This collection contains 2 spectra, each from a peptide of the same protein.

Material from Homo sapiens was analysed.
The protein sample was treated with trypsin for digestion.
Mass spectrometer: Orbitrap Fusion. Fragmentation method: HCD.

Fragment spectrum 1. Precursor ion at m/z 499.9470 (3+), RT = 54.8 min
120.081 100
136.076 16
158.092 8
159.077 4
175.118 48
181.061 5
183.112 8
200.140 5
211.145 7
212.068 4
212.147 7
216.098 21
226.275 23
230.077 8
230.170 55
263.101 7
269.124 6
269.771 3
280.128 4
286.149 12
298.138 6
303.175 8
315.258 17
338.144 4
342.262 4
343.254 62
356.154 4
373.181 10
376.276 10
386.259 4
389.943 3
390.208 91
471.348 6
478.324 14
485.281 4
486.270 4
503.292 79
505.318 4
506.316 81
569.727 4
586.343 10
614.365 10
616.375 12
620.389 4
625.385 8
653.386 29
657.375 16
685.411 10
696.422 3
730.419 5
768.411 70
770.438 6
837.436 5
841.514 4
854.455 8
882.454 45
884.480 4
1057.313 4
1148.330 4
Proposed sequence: (tmt)-LYFDNLLSQR
Posterior probability: 99%
Peak assignments: 120.081 [immonium F]; 136.076 [immonium Y]; 158.092 [y1-NH3]; 175.118 [y1]; 216.098 [internal SQ]; 230.077 [internal DN]; 230.170 [whole tag]; 263.101 [internal FD]; 286.149 [y2-NH3]; 303.175 [y2]; 315.258 [a1]; 343.254 [b1]; 373.181 [y3-NH3]; 390.208 [y3]; 478.324 [a2]; 485.281 [y4-H2O]; 486.270 [y4-NH3]; 503.292 [y4]; 506.316 [b2]; 616.375 [y5]; 625.385 [a3]; 653.386 [b3]; 730.419 [y6]; 768.411 [b4]; 854.455 [a5]; 882.454 [b5]

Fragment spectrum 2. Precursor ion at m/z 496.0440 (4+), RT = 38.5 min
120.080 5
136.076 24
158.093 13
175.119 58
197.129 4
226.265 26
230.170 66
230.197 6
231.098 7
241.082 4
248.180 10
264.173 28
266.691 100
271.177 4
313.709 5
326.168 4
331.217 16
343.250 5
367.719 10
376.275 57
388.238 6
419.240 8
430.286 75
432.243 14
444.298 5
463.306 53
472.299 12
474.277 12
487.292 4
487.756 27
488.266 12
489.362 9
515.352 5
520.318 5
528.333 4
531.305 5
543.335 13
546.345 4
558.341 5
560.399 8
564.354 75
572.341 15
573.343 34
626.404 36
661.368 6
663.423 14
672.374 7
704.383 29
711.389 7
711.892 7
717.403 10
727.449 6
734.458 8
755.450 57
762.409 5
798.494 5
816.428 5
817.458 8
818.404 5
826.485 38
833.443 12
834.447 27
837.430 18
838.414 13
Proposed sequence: (tmt)-IEAENK(tmt)YDAIK(tmt)
Posterior probability: 99%
Peak assignments: 136.076 [immonium Y]; 230.170 [whole tag]; 343.250 [b1]; 376.275 [y1]; 444.298 [a2]; 472.299 [b2]; 489.362 [y2]; 543.335 [b3]; 560.399 [y3]; 572.341 [b6²⁺]; 672.374 [b4]; 711.389 [b8²⁺]; 711.892 [b8²⁺ iso1]; 755.450 [y9²⁺]

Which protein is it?
Structural maintenance of chromosomes protein 6 (SMC6, Q96SB8).

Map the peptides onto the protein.
IEAENKYDAIK (774-784), LYFDNLLSQR (943-952).

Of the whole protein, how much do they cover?
Sequence coverage is 2% (21 of 1091 residues).